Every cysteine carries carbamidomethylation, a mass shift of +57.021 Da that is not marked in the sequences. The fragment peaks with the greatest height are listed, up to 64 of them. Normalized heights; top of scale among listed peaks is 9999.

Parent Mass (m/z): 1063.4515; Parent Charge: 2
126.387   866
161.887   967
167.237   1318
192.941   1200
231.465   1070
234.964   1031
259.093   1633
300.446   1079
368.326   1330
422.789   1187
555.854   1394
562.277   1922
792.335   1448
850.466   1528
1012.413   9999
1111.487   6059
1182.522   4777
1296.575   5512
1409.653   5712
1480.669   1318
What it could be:
1) EEEEEALNAVGYDDIGGCR [99%]
Calculated mass: 2124.8906 Da; Share of listed intensity explained: 75%; Bond coverage: 9 of 18; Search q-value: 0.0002; Order not shown by the fragments: G11-Y12, I15-R19
Annotated peaks: 1012.413 y(9), 1111.487 y(10), 1409.653 y(13), 1296.575 y(12), 1182.522 y(11), 562.277 y(5), 259.093 b(2), 792.335 y(7), 1480.669 y(14)

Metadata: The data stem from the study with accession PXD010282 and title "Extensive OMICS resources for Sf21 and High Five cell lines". Species in the dataset: Spodoptera frugiperda and Trichoplusia ni. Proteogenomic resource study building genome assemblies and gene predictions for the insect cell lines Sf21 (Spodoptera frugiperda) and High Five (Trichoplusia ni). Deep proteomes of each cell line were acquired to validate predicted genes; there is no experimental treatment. Experimental condition: strain: High Five; material: cells; extract: tryptic peptides, high pH reversed-phase prefractionated; method: MaxQuant Andromeda peak list, HCD FTMS. The sample was digested using trypsin. Charge deconvolution was applied to those fragments whose charge was readable.